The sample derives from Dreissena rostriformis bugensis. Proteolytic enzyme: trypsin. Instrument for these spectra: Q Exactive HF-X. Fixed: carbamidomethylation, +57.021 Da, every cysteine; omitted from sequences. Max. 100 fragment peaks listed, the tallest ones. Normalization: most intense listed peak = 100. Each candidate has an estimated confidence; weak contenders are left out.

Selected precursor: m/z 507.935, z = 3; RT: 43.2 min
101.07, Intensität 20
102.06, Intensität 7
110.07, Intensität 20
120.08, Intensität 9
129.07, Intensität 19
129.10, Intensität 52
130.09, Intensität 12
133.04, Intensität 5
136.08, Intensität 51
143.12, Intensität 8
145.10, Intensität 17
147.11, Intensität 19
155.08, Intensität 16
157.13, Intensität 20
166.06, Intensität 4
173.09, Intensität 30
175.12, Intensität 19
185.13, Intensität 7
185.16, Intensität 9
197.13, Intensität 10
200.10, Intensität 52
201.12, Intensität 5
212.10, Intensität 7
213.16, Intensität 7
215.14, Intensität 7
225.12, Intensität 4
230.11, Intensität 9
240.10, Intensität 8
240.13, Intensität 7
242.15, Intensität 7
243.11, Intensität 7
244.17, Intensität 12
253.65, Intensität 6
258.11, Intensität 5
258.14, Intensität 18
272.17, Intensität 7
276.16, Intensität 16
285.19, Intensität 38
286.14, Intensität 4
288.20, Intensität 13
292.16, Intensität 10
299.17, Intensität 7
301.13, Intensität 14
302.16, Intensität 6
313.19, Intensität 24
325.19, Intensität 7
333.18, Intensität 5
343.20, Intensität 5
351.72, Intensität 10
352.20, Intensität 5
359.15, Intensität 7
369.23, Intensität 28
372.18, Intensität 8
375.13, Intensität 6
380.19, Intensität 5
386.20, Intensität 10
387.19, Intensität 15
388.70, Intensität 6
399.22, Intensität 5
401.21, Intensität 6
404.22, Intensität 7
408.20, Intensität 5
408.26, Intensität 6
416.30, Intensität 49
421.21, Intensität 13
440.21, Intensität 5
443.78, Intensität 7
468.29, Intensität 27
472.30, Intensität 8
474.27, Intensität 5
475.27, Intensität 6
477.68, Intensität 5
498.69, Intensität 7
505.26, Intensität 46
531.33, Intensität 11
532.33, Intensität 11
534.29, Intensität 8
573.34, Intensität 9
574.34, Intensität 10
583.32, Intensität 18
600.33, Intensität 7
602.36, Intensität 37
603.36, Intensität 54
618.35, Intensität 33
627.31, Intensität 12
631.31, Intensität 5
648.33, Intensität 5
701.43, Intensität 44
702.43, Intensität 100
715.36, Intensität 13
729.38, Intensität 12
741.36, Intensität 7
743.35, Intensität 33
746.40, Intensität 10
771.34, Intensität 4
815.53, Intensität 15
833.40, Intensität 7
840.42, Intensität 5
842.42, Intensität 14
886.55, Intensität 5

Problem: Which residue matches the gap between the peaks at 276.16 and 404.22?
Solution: The match is glutamine (Q): gap 128.06, residue mass 128.06.

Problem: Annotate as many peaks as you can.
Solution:
- 147.11: y1+
- 276.16: y2+
- 404.22: y3+
- 505.26: y4+
- 618.35: y5+
- 746.40: y6+
- 292.16: b2+
- 421.21: b3+
- 534.29: b4+
- 648.33: b5+
- 388.70: b6++
- 129.10: y1-H2O+
- 130.09: y1-NH3+
- 258.14: y2-H2O+
- 386.20: y3-H2O+
- 387.19: y3-NH3+
- 600.33: y5-H2O+
- 729.38: y6-NH3+
- 631.31: b5-NH3+
- 380.19: b6-NH3++
- 359.15: internal TQE
- 101.07: immonium Q
- 102.06: immonium E
- 136.08: immonium Y

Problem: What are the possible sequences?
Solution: YKEINQQLTQEK (confidence 99%)

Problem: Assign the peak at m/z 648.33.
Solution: Identity of m/z 648.33: b5+ - the first 5 residues (YKEIN), charge 1+.

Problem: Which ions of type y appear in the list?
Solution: y1, y2, y3, y4, y5 and y6.

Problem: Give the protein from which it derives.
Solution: Uncharacterized protein (DPMN_088340, A0A9D4QX75, Dreissena polymorpha), residues 261 to 272.

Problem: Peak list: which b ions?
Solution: b2, b3, b4, b5 and b6.